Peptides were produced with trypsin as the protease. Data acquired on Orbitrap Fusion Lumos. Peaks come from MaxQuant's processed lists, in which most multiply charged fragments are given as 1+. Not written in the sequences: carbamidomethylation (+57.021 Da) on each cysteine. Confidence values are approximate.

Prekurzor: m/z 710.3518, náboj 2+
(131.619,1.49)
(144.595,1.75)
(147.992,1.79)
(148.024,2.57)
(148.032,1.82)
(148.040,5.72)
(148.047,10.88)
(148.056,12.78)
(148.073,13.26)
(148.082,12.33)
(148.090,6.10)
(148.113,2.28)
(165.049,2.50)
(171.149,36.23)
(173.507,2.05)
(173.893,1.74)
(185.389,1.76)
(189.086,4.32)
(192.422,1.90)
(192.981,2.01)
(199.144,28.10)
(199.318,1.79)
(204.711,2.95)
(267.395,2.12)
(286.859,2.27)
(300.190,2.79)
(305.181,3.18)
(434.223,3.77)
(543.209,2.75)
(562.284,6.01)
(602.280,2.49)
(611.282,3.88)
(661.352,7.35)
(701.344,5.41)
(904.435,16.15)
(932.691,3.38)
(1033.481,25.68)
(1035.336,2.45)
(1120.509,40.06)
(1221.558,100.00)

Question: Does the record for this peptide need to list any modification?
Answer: No reportable modification.

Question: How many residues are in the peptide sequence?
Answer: Length: 13 residues.

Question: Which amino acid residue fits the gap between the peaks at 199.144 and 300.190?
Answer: The residue matching the gap of 101.046 is threonine (T), residue mass 101.048.

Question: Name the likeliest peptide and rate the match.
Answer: VVTSEDQVQEGTK [high]

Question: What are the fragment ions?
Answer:
171.149 a2
189.086 internal-TS
199.144 b2
300.190 b3
305.181 y3
434.223 y4
562.284 y5
602.280 y11-H2O^2+
611.282 y11^2+
661.352 y6
701.344 p-H2O^2+
904.435 y8
1033.481 y9
1120.509 y10
1221.558 y11

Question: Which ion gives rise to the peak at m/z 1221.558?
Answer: The identity of the m/z 1221.558 peak is y11: the last 11 residues (TSEDQVQEGTK), charge 1+.

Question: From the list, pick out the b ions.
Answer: b2 and b3.

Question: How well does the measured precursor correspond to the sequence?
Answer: m/z calculated: 710.3517. Resulting error: +0.1 ppm.